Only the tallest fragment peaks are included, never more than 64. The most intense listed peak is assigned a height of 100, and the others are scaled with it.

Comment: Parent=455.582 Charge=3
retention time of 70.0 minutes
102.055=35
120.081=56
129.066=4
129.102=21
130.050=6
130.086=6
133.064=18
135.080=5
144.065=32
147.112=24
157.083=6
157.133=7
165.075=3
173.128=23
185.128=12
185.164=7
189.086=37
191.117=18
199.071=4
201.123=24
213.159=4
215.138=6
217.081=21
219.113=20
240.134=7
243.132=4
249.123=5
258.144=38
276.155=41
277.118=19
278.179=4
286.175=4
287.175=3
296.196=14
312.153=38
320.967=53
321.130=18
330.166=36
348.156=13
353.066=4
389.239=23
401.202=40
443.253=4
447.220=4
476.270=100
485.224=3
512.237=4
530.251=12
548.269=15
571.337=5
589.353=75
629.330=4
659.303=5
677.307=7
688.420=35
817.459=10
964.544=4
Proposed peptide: DTLAFEVLSIEK - confident
Molecular formula: C62H101N13O21; Intensity explained: 80%; Bond coverage: 10 of 11; Source protein: N-terminal acetyltransferase A complex catalytic subunit ARD1 (ARD1, P07347); Residues the ladder does not order: D1-T2
Interpreted peaks:
immonium E	102.06
immonium F	120.08
y1-H2O+	129.10
y1-NH3+	130.09
y1+	147.11
int(LA-CO)	157.13
int(LS-CO)	173.13
int(LA)	185.13
int(VL-CO)	185.16
a2+	189.09
int(AF-CO)	191.12
b2-H2O+	199.07
int(LS)	201.12
int(VL)	213.16
int(TL)	215.14
b2+	217.08
int(AF)	219.11
int(IE)	243.13
int(FE-CO)	249.12
y2-H2O+	258.14
y2+	276.16
int(FE)	277.12
y5-H2O++	286.18
b3-H2O+	312.15
b3+	330.17
int(AFE)	348.16
y3+	389.24
b4+	401.20
int(AFEV)	447.22
y4+	476.27
b5+	548.27
y5-H2O+	571.34
y5+	589.35
b6-H2O+	659.30
b6+	677.31
y6+	688.42
y7+	817.46
y8+	964.54

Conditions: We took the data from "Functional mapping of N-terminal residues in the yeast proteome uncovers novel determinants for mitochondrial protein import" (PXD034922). Species sampled: Saccharomyces cerevisiae. Sample conditions: strain: BY4741; material: cells; genotype: ARD1-protein A tagged; treatment: bait Ard1p (NatA); extract: IgG affinity purification of translating ribosomes (sel-TRAP). Enzyme used for proteolysis: trypsin. Peptides were fragmented with HCD and the spectra were recorded on Q Exactive.